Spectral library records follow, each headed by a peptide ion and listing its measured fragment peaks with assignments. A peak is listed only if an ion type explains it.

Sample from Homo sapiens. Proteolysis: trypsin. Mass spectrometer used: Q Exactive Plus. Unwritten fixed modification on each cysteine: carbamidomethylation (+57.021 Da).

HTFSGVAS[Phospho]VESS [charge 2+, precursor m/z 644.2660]
175.071, 17.6 <y2-H2O>
193.083, 36.2 <y2>
239.113, 16.3 <b2>
304.112, 6.5 <y3-H2O>
385.186, 6.5 <b8-H3PO4²⁺>
434.718, 6.0 <b9-H3PO4²⁺>
473.212, 100.0 <b4>
611.291, 22.0 <b6-H2O>
629.301, 46.5 <b6>
700.337, 19.1 <b7>
769.361, 44.2 <b8-H3PO4>
868.429, 31.9 <b9-H3PO4>
Confidence in the match: firm

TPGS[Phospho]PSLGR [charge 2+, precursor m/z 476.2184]
127.087, 2.0 <int PG-CO>
155.081, 10.4 <int PG>
171.113, 27.8 <a2>
175.118, 9.2 <y1>
181.096, 1.9 <b2-H2O>
185.091, 3.6 <int PS>
199.106, 15.4 <b2>
215.113, 2.7 <y2-NH3>
232.140, 4.5 <y2>
265.158, 2.8 <y5²⁺>
299.668, 100.0 <y6-H3PO4²⁺>
322.078, 14.4 <int PGS[Phospho]>
325.150, 13.7 <b4-H3PO4>
328.179, 23.3 <y7-H3PO4²⁺>
345.223, 8.8 <y3>
376.705, 37.3 <y8-H3PO4²⁺>
414.244, 4.1 <y4-H2O>
425.694, 59.8 <y8²⁺>
427.229, 15.8 <parent-H3PO4²⁺>
432.254, 14.1 <y4>
529.309, 99.0 <y5>
598.331, 24.0 <y6-H3PO4>
655.352, 84.3 <y7-H3PO4>
752.403, 12.8 <y8-H3PO4>
Confidence in the match: firm